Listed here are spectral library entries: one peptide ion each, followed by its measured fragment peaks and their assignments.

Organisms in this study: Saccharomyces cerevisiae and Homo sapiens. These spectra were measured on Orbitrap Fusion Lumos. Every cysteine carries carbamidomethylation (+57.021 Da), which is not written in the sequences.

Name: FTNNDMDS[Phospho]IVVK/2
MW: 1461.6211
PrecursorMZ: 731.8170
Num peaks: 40
129.102 43 y1-H2O
130.086 29 y1-NH3
136.061 31
136.075 17
147.112 71 y1
152.056 37
176.106 61
178.271 65
216.097 21 internal TN
221.128 100 a2
231.112 22 b2-H2O
246.180 57 y2
249.123 46 b2
344.119 21 internal NND
345.249 62 y3
458.333 19 y4
527.353 27 y5-H3PO4
575.209 17 b5-NH3
634.293 79
642.380 71 y6-H3PO4
669.286 23
673.823 17
683.281 70
740.356 24 y6
756.352 21
761.347 17
773.420 68 y7-H3PO4
848.412 23
871.396 40 y7
888.447 80 y8-H3PO4
934.976 20
986.424 27 y8
1002.491 55 y9-H3PO4
1099.507 26
1100.475 33 y9
1116.533 81 y10-H3PO4
1214.510 56 y10
1217.585 20 y11-H3PO4
1228.553 26
1326.539 17
Confidence: almost certain, 99%

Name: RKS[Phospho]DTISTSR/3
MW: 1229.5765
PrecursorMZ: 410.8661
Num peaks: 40
112.087 3 imm(R-NH3)
129.102 5
158.092 3 y1-NH3
175.119 8 y1
178.273 5
187.144 4
235.129 6 b4-H3PO4^2
245.124 7 y2-NH3
262.151 6 y2
269.161 5
271.656 5
276.648 10
284.118 5 b4^2
285.203 8 b2
285.654 4 b5-H3PO4^2
306.185 5
318.149 4
319.193 13
320.644 3
325.637 8 b5-H2O^2
327.078 6
328.198 19
337.202 4
354.225 4 b3-H3PO4
363.199 14 y3
368.181 7
369.126 6
372.204 4
377.187 9
414.210 3
428.853 3
432.221 7 y4-H2O
450.231 100 y4
469.252 12 b4-H3PO4
526.274 3
552.289 11
563.316 16 y5
570.300 10 b5-H3PO4
650.266 10 b5-H2O
664.363 5 y6
Confidence: almost certain, 99%

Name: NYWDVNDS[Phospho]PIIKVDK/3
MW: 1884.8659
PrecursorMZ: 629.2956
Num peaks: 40
159.091 20 imm(W)
171.112 21
175.119 11
178.270 66
223.107 99
233.091 16
246.414 11
250.118 100 a2
262.139 15 y2
278.112 16 b2
302.113 15
361.207 15 y3
409.186 15
473.709 23
485.249 11
489.302 19 y4
558.280 12
581.221 14
582.254 12
598.335 21
602.388 15 y5
605.346 19 y11-H3PO4^2
654.336 12 y11^2
662.860 20 y12-H3PO4^2
711.846 23 y12^2
713.358 45
716.654 13
742.991 12
747.380 12
755.002 18
755.335 40
755.897 28 y13-H3PO4^2
800.827 11
804.887 18 y13^2
812.523 15 y7
817.365 16
841.452 20
961.507 11 y8-H2O
1058.799 12
1466.169 11
Confidence: almost certain, 99%

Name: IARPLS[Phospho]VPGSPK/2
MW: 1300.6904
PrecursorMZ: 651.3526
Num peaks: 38
129.102 4 y1-H2O
136.061 1
147.112 2 y1
152.057 2
167.055 1
225.042 1
226.155 3 y2-H2O
239.094 3
244.165 16 y2
252.108 2
285.009 1
299.061 1
331.197 2 y3
341.017 3
341.229 5 b3
355.069 5
359.028 13
429.088 6
467.260 2 y5-H2O
485.271 9 y5
559.818 3
584.340 3 y6
593.359 15
602.363 100 precursor-H3PO4^2
611.368 6
620.386 4 b6-H3PO4
642.346 5 precursor-H2O^2
691.458 2
719.454 13 b7-H3PO4
863.497 4 y9-H3PO4
873.529 2 b9-H3PO4
932.566 3
942.549 5
952.411 1
960.561 12 b10-H3PO4
961.475 1 y9
1040.532 3 b10-H2O
1058.536 1 b10
Confidence: almost certain, 99%

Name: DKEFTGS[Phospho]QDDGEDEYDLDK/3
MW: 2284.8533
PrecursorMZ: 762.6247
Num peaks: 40
178.271 7
187.071 9 internal GE
198.087 9
226.118 15 b2-H2O
244.128 13 b2
245.076 10 internal ED
262.139 26 y2
287.134 7
302.098 7 internal DGE
373.171 15 b3
375.223 22 y3
382.681 15
485.161 10
490.249 31 y4
495.710 10 b9-H3PO4^2
520.238 20 b4
553.225 10 b10-H3PO4^2
603.277 13 b5-H2O
621.287 19 b5
653.312 50 y5
705.364 11
713.380 9
713.881 12
714.373 15
764.346 12 y6-H2O
782.354 29 y6
784.303 11 y14-H3PO4^2
875.386 9 b8-H3PO4
879.373 7 y7-H2O
897.381 100 y7
989.488 22
990.409 8 b9-H3PO4
1026.424 17 y8
1083.445 50 y9
1090.536 19
1105.440 13 b10-H3PO4
1162.460 10 b11-H3PO4
1198.471 26 y10
1237.599 11
1313.497 16 y11
Confidence: highly likely, 95%